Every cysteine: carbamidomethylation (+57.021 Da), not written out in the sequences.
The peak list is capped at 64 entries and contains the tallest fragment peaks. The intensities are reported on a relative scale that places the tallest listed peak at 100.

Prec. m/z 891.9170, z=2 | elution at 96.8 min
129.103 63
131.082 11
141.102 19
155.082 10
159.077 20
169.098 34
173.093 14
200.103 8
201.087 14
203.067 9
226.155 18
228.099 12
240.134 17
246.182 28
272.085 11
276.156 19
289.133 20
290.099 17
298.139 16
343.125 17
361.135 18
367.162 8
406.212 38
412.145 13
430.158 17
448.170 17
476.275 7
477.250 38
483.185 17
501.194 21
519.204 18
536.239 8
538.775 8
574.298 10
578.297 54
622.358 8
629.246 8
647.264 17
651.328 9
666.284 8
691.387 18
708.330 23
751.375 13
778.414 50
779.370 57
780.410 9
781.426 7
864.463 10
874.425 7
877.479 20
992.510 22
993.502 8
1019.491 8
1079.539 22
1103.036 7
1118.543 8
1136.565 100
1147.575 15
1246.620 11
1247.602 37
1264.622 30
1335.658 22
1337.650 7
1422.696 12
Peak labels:
y2: 246.182
y3: 406.212
y4: 477.250
y5: 578.297
y6: 691.387
y7: 778.414
y8: 877.479
y9: 992.510
y10: 1079.539
y11: 1136.565
y12: 1264.622
y13: 1335.658
y14: 1422.696
b2: 159.077
b4: 361.135
b5: 448.170
b6: 519.204
b7: 647.264
y11-H2O: 1118.543
y12-H2O: 1246.620
y12-NH3: 1247.602
b3-H2O: 228.099
b4-H2O: 343.125
b5-H2O: 430.158
b6-H2O: 501.194
a2: 131.082
internal TA-H2O: 155.082
internal TA: 173.093
internal AQ: 200.103
internal SD: 203.067
internal CK: 289.133
internal SSD: 290.099
First choice: ASSDSAQGSDVSLTACKV
Estimated probability: 99%
Alternatives: none
Calculated mass: 1781.8102 Da; Intensity explained: 61%; Backbone bonds with an ion: 14 of 17; From protein: HLA class I histocompatibility antigen, A alpha chain (HLA-A, P04439); Neutral mass: 1781.819 Da; Order not fixed by the main ion series: A1-S2, S3-D4, K17-V18

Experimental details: Sample: Homo sapiens. Acquired with HCD fragmentation.